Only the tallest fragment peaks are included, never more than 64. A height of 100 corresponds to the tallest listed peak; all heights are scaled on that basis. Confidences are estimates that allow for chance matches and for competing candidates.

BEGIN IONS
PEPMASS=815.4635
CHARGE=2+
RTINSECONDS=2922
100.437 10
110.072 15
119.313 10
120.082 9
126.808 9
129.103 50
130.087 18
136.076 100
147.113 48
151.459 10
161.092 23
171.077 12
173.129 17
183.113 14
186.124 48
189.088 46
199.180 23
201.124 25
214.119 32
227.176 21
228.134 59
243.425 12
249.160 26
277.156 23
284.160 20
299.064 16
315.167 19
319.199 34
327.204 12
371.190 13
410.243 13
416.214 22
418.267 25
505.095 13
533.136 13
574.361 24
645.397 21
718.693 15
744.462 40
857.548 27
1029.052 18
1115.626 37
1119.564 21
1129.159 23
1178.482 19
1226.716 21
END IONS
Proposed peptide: TSLNVNGSIVAGVVTAK
Certainty: firm, 99%
Other candidates: none close
Modifications: none
Monoisotopic mass: 1628.9097 Da
Matched intensity: 47%
Bonds covered: 9 of 16
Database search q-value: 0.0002
Neutral mass: 1628.912 Da
Fragment matches: 228.134 is int VAG; 129.103 is y1-H2O; 147.113 is y1; 189.088 is b2; 744.462 is y8; 319.199 is y3; 857.548 is y9; 418.267 is y4; 201.124 is y2-NH3; 574.361 is y6; 161.092 is a2; 416.214 is b4; 645.397 is y7; 284.160 is b3-H2O; 315.167 is int SLN; 130.087 is y1-NH3; 327.204 is int LNV; 171.077 is b2-H2O

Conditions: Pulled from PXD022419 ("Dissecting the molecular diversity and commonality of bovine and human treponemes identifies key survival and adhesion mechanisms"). Comparative genomics of bovine digital dermatitis treponemes, human treponemes and a bovine gastrointestinal treponeme, supported by shotgun proteomics of the sequenced strains grown in routine culture. Proteomes were used to confirm expression of genes unique to bovine strains, such as the phosphate utilisation cluster and the mannuronic acid sugar pathway. Conditions of this sample: organism: Treponema pedis; material: cell pellet. The proteins had been digested by trypsin. Data acquired on Q Exactive.